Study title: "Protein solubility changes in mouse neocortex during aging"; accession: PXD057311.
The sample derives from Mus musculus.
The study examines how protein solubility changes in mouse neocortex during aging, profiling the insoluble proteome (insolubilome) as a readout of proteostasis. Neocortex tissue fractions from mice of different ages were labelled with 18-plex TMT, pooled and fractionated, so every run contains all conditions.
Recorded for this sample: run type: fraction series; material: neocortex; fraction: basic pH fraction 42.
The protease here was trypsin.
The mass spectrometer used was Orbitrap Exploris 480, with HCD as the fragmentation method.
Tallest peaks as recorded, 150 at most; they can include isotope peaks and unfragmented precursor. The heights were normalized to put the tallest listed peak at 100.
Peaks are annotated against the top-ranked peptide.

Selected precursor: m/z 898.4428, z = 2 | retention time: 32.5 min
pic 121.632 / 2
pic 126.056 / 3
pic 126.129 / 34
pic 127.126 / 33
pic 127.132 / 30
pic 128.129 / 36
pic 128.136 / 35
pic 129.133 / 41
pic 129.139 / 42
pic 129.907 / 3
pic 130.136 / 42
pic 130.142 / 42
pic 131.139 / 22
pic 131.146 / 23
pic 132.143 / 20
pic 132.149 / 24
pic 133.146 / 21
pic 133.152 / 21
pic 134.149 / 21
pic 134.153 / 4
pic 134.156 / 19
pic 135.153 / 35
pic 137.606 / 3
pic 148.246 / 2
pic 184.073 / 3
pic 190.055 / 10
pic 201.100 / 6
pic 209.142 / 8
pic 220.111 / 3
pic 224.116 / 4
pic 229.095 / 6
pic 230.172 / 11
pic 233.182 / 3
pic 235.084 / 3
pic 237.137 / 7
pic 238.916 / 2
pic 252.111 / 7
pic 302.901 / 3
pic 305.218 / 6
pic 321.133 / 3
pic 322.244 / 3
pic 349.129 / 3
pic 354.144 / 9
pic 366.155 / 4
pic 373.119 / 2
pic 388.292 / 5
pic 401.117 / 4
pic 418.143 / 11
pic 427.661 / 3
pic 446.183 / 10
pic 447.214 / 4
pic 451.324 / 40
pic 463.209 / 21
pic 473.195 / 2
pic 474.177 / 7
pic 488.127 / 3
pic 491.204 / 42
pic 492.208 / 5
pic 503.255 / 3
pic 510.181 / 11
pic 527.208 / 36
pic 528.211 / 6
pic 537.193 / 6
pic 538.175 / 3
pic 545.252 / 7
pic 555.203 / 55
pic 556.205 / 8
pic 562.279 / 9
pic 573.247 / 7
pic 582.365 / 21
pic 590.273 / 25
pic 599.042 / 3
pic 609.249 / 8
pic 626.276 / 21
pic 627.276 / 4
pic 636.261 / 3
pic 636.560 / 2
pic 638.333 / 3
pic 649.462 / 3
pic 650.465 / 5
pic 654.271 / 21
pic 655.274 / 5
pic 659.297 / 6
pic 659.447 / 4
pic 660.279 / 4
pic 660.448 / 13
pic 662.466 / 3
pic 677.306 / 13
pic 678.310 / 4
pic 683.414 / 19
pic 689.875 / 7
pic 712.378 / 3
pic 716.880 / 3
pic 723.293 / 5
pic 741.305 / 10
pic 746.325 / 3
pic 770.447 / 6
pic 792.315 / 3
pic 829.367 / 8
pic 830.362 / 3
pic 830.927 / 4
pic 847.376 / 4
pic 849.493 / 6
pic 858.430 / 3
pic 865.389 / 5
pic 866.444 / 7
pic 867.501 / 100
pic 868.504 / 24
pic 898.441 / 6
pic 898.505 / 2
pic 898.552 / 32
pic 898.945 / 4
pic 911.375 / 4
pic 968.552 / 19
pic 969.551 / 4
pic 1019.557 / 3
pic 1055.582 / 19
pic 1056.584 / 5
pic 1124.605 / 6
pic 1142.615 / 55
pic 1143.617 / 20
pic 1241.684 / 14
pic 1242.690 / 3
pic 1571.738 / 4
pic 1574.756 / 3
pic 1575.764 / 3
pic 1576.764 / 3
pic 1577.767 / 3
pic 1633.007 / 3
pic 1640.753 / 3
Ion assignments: {"451.324": "y1 +K(tmtpro)", "582.365": "y2 +M", "683.414": "y3 +T", "770.447": "y4 +S", "867.501": "y5 +P", "968.552": "y6 +T", "1055.582": "y7 +S", "1142.615": "y8 +S", "1241.684": "y9 +V", "689.875": "y10^2+ +H", "190.055": "b1 +(ac)-M(ox)", "418.143": "b3 +NN", "555.203": "b4 +H", "654.271": "b5 +V", "741.305": "b6 +S", "849.493": "y5-18", "1124.605": "y8-18", "354.144": "b3-64", "401.117": "b3-17", "491.204": "b4-64", "537.193": "b4-18", "538.175": "b4-17", "590.273": "b5-64", "636.261": "b5-18", "677.306": "b6-64", "723.293": "b6-18", "865.389": "b8-64", "911.375": "b8-18", "527.208": "a4", "626.276": "a5", "866.444": "p-64^2+", "898.441": "p^2+", "201.100": "internal NN-28", "209.142": "internal HV-28", "224.116": "internal NH-28", "229.095": "internal NN", "237.137": "internal HV", "252.111": "internal NH", "366.155": "internal NNH", "305.218": "whole tag", "126.129": "reporter", "127.126": "reporter", "127.132": "reporter", "128.129": "reporter", "128.136": "reporter", "129.133": "reporter", "129.139": "reporter", "130.136": "reporter", "130.142": "reporter", "131.139": "reporter", "131.146": "reporter", "132.143": "reporter", "132.149": "reporter", "133.146": "reporter", "133.152": "reporter", "134.149": "reporter", "134.153": "reporter", "134.156": "reporter", "135.153": "reporter", "492.208": "b4-64 isotope", "528.211": "a4 isotope", "556.205": "b4 isotope", "627.276": "a5 isotope", "655.274": "b5 isotope", "678.310": "b6-64 isotope", "868.504": "y5 isotope", "898.945": "p^2+ isotope", "969.551": "y6 isotope", "1056.584": "y7 isotope", "1143.617": "y8 isotope", "1242.690": "y9 isotope"}
Sequences that fit: {"(ac)-M(ox)NNHVSSTPSTMK(tmtpro)": "99%"}
Bond coverage: 11 of 12
Protein's organism: Mus musculus
Order not shown by the fragments: none